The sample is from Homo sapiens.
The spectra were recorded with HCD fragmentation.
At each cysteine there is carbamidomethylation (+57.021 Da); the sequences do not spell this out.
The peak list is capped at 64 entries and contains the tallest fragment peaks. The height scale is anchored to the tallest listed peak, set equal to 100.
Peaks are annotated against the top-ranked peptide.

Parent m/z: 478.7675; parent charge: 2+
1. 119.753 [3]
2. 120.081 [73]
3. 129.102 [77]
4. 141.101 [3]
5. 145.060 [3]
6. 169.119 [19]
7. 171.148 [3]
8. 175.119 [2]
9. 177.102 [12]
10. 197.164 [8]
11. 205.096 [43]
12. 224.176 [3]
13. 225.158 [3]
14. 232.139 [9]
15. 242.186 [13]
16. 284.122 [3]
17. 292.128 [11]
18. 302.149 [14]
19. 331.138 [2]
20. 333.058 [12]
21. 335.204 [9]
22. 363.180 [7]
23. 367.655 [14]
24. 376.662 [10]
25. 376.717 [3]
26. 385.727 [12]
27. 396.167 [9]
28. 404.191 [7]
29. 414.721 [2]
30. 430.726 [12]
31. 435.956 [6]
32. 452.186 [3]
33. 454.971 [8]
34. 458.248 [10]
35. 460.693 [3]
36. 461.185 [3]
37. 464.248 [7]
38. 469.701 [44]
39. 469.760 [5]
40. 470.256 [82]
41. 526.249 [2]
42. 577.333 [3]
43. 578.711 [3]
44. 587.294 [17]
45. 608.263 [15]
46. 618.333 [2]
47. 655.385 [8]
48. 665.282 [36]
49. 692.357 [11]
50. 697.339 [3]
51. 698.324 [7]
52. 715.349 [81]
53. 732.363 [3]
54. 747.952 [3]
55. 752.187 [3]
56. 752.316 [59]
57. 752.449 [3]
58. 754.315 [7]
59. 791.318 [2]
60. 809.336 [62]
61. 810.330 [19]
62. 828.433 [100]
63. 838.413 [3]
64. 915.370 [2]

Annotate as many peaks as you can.
y1 at 205.096, b2-H2O at 224.176, b2-NH3 at 225.158, b2 at 242.186, y2 at 302.149, y6^2 at 414.721, y3 at 458.248, parent-H2O^2 at 469.760, parent-NH3^2 at 470.256, y4 at 587.294, b5 at 655.385, y5-H2O at 697.339, y5-NH3 at 698.324, y5 at 715.349, y6 at 828.433

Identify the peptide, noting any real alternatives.
KLQERPW - very high